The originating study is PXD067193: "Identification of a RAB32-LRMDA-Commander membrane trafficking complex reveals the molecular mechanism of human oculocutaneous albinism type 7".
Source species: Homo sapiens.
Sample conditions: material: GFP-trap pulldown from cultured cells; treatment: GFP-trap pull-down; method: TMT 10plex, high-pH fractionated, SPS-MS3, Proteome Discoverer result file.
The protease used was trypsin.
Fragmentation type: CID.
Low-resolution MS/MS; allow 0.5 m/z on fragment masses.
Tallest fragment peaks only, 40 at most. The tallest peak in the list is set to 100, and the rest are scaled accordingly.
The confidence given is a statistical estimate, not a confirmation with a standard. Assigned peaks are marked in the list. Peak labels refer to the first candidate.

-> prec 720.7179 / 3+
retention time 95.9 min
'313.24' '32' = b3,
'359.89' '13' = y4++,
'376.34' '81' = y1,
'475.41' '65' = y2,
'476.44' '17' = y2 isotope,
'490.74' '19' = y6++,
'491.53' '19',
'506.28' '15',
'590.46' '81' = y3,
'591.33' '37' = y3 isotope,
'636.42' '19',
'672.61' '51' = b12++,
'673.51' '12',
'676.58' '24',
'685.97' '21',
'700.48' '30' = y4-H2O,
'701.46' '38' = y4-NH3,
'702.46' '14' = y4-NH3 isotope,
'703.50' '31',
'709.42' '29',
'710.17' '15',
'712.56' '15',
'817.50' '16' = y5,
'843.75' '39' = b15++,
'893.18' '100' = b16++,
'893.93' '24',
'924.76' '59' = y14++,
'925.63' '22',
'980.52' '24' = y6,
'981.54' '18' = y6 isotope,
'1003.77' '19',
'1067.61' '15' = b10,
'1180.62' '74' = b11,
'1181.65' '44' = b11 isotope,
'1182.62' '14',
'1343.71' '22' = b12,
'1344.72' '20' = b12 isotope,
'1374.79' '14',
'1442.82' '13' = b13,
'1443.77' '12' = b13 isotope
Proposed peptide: QAIPLDENEGIYVQDVK[+229.1629] (confidence 0.99)
Mods: a TMT 6/10/11-plex tag on K17; Mass error: +0.3 ppm; Matched intensity: 76%; Cleavages seen: 8 of 16; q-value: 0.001; Source protein: Major vault protein (MVP, Q14764); Protein positions: 378-394